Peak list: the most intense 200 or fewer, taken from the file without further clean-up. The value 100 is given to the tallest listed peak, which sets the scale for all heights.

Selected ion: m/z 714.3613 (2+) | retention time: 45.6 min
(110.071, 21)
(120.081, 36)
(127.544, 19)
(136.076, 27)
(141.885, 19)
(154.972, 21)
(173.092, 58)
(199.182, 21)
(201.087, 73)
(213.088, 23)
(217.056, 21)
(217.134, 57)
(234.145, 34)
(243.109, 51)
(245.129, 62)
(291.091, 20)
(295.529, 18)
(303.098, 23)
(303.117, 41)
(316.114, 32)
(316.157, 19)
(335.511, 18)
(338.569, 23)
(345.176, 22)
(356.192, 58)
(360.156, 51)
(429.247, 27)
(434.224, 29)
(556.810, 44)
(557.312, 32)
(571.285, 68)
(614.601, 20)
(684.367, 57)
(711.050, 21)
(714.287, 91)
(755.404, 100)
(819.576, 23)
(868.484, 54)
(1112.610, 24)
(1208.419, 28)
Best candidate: AEDPFIAIHAESK
Assignment confidence: confident, 99%
Not ruled out: none
Modifications: none; Molecular formula: C64H98N16O21; Explained intensity: 61%; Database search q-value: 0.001; Observed mass: 1426.708 Da; Order not fixed by the main ion series: A1-E2, P4-F5, A10-E11, S12-K13
Assigned peaks:
755.40 y7
201.09 b2
571.29 y5
245.13 internal PF
173.09 a2
217.13 internal PF-CO
684.37 y6
868.48 y8
360.16 internal DPF
556.81 y10++
120.08 immonium F
234.15 y2
557.31 y10++ iso1
316.11 b3
434.22 y4
429.25 internal PFIA
1112.61 y10
213.09 internal DP
345.18 y3-H2O
110.07 immonium H

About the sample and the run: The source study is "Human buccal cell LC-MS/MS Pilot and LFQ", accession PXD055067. Organism(s): Homo sapiens. Sample details: material: buccal epithelial cells; clinical group: schizophrenia. Digest: trypsin. The measurements used Q Exactive HF-X as the mass spectrometer and HCD for fragmentation.